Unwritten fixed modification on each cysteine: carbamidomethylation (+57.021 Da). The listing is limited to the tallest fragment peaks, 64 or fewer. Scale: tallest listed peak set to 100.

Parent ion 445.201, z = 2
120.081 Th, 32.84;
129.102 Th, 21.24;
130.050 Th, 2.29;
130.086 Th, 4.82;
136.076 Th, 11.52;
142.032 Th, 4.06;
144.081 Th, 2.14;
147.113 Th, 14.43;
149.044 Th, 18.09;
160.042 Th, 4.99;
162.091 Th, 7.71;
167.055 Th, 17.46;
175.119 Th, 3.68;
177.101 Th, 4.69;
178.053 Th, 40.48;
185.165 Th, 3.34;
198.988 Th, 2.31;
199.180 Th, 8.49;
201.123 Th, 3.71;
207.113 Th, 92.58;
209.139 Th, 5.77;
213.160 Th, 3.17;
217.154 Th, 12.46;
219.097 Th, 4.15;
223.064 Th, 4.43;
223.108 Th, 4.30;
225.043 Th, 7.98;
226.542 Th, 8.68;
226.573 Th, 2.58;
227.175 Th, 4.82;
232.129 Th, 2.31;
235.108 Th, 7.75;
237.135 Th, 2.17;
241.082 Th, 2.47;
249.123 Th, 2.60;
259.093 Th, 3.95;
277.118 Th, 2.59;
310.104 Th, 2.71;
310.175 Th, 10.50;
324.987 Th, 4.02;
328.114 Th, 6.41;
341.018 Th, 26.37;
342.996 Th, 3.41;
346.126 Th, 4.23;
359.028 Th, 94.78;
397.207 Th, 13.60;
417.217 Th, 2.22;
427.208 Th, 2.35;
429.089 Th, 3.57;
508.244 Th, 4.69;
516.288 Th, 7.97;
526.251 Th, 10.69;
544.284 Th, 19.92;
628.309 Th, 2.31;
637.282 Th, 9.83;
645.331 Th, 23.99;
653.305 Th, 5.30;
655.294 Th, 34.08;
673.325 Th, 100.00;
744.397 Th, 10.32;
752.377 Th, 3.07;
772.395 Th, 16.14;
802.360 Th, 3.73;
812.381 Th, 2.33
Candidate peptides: {"SFEESYK": "99%"}
Mods: none | Elemental formula: C40H56N8O15 | Calculated monoisotopic mass: 888.3865 Da | Backbone bonds with an ion: 6 of 6 | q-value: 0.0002 | Protein: Flavin-dependent thymidylate synthase (thyX, H9UE68) | Location: 153-159
Peak annotations: [(207.113, "a2"), (655.294, "y5"), (120.081, "Imm-F"), (129.102, "y1-H2O"), (147.113, "y1"), (397.207, "y3"), (136.076, "Imm-Y"), (526.251, "y4"), (310.175, "y2"), (637.282, "y5-H2O"), (235.108, "b2"), (328.114, "internal EES-H2O"), (130.086, "y1-NH3"), (508.244, "y4-H2O"), (346.126, "internal EES"), (802.360, "y6")]

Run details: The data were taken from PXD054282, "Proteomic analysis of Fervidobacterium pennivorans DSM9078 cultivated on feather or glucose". Sample: Fervidobacterium pennivorans DSM 9078. Recorded for this sample: strain: DSM 9078; genome: CP003260. Proteins were subjected to digestion with trypsin. Mass spectrometer: Orbitrap Exploris 480.